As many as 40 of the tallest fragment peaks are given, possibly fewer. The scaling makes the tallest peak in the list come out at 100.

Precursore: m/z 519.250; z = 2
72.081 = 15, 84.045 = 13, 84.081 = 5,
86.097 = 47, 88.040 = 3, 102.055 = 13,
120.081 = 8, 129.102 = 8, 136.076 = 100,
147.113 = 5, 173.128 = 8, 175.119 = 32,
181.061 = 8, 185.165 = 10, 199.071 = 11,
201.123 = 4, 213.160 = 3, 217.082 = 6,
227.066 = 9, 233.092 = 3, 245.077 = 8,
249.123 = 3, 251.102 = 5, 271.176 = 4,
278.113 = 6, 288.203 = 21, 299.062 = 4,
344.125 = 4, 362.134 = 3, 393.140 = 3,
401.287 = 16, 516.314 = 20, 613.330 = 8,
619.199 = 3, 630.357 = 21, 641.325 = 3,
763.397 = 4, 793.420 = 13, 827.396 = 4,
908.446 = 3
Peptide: EDYNDIIR
ID confidence: secure, 99%
Modifications: none | Formula: C44H68N12O17 | Theoretical neutral mass: 1036.4825 Da | Intensity explained: 75% | Cleavages seen: 7 of 7 | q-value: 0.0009 | Protein match: Diaminopimelate decarboxylase (lysA, A3DD89) | Organism: Acetivibrio thermocellus | Order not fixed by the main ion series: none
Identified fragments: y1 175.12, y2 288.20, y3 401.29, y4 516.31, y5 630.36, y6 793.42, y7 908.45, b2 245.08, y2-NH3 271.18, y5-NH3 613.33, b2-H2O 227.07, b5-H2O 619.20, a1 102.06, a2 217.08, internal YN 278.11, internal DYN 393.14, Imm-E-H2O 84.05, Imm-L/I 86.10, Imm-D 88.04, Imm-Y 136.08

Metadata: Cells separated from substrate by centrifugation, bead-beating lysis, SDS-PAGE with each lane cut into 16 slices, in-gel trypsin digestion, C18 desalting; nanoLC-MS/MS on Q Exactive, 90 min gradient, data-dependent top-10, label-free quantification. Experimental condition: organism: SEM1b microbial consortium (Ruminiclostridium thermocellum, Coprothermobacter proteolyticus, Methanothermobacter thermautotrophicus and others); material: cells from culture; medium: spruce cellulose medium; time: 23 h. Enzyme: trypsin. MS2 spectra: HCD, acquired on Q Exactive.